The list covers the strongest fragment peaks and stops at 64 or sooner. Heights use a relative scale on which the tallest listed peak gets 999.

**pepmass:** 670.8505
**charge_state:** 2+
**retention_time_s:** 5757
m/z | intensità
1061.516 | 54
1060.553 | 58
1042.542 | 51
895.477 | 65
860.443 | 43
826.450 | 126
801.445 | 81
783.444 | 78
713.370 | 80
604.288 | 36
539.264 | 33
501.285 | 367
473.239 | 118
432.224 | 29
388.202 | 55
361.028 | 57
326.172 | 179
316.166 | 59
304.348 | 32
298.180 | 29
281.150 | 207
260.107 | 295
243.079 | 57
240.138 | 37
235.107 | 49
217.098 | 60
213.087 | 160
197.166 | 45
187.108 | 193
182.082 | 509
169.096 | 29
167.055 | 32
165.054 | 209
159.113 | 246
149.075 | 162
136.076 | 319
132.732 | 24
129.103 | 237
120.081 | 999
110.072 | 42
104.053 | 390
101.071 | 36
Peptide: MQKLPDIFSVY
Match confidence: very high, 99%
Modified residues: none
Calculated mass: 1339.6846 Da
Mass error: +1.4 ppm
Intensity explained: 77%
Backbone bonds with an ion: 7 of 10
Species: Homo sapiens
Order taken from the database: M1-Q2, P5-D6, F8-S9
Ions assigned:
182.082 → y1
281.150 → y2
260.107 → b2
388.202 → b3
501.285 → b4
713.370 → b6
826.450 → b7
1060.553 → b9
243.079 → b2-NH3
1042.542 → b9-H2O
159.113 → SV-CO internal
169.096 → SV-H2O internal
187.108 → SV internal
213.087 → PD internal
217.098 → FS-H2O internal
235.107 → FS internal
326.172 → LPD internal
473.239 → PDIF internal
101.071 → imm(Q)
104.053 → imm(M)
120.081 → imm(F)
136.076 → imm(Y)

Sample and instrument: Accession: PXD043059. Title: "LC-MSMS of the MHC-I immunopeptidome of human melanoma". The material is from Homo sapiens. Sample details: extract: MHC class I immunoprecipitated peptides. The peptides were measured without protease digestion. The spectra were recorded on orbitrap.